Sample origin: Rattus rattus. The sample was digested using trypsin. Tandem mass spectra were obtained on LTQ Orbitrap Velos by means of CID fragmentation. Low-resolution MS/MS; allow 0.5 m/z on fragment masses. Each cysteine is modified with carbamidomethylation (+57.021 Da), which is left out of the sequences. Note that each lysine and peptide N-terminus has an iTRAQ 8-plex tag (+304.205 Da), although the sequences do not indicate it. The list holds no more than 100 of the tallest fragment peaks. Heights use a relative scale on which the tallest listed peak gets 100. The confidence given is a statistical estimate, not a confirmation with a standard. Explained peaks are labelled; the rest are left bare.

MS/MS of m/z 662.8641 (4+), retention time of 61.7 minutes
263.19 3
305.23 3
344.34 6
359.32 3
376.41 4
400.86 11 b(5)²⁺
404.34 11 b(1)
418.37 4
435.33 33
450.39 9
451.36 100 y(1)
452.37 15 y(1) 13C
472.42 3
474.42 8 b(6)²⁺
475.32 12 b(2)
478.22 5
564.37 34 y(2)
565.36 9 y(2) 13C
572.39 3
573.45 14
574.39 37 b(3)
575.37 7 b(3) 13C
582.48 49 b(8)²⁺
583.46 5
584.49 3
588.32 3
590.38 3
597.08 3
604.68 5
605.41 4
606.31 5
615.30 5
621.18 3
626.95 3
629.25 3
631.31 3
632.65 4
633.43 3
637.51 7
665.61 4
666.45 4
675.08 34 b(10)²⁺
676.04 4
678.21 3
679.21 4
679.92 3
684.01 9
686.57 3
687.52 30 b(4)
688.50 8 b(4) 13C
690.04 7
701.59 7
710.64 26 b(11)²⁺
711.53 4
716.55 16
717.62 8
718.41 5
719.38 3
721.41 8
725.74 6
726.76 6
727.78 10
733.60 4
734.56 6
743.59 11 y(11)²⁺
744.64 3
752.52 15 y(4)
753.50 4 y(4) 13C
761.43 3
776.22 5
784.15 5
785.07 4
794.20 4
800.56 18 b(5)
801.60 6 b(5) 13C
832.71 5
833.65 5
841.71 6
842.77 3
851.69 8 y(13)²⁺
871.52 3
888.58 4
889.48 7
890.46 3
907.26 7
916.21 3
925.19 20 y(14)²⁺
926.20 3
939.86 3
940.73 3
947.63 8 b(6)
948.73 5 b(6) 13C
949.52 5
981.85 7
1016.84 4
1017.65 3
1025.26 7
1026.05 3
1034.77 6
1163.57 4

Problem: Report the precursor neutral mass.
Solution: Subtract 1.00728 from the m/z and multiply the result by 4: 2647.427 Da.

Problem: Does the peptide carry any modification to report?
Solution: Modified: yes (oxidation on M6).

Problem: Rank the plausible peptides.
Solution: VAVLLM(ox)DTQGAFDSQSTIK
Reliability: 0.99

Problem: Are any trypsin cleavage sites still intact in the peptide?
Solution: There are none.

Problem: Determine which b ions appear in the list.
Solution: b1, b2, b3, b4, b5, b6, b8, b10 and b11.

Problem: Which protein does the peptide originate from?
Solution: Atlastin GTPase 2 (Atl2, A0ABK0L7Q4, Rattus norvegicus), residues 167 to 185; it is shared, with other genes numbering 1.